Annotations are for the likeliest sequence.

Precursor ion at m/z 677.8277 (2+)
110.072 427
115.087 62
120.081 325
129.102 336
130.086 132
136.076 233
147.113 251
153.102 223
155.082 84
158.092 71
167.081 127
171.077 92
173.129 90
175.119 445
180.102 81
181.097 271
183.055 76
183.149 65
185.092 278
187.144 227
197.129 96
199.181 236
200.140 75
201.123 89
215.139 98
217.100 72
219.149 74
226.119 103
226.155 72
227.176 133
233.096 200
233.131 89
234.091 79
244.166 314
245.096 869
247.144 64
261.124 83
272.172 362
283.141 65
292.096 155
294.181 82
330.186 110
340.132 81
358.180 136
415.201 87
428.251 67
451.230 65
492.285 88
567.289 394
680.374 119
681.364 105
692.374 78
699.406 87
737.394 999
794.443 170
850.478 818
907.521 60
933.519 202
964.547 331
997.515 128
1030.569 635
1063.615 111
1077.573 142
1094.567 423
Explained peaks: 737.394 -> y7, 850.478 -> y8, 1030.569 -> y10-64, 175.119 -> y1, 1094.567 -> y10, 567.289 -> y5, 136.076 -> imm(Y), 933.519 -> y9-64, 233.096 -> a2, 358.180 -> int(PM[Oxidation]I), 997.515 -> y9, 680.374 -> y6, 415.201 -> int(PM[Oxidation]IG), 340.132 -> b3-18, 158.092 -> y1-17
Shortlist:
1. EMPM[Oxidation]IGLGTYAR | 99%
Modifications: oxidation on M4 | Molecular formula: C58H95N15O18S2 | Monoisotopic mass: 1353.6421 Da | Matched intensity: 39% | Bonds covered: 7 of 11 | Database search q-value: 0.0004 | Protein: Aldo-keto reductase AKR2E4-like (LOC118274800, A0A2H1V815) | Organism: Spodoptera frugiperda | Measured neutral mass: 1353.641 Da | Residues whose order the peaks leave open: E1-M2, G8-A11

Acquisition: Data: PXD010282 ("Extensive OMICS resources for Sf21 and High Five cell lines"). The study covers Spodoptera frugiperda and Trichoplusia ni. Conditions of this sample: strain: Sf21; material: cells; extract: tryptic peptides, high pH reversed-phase prefractionated; method: MaxQuant Andromeda peak list, HCD FTMS. The enzyme used for digestion was trypsin. Multiply charged fragments may be listed at their singly charged m/z, since the data were charge-deconvoluted.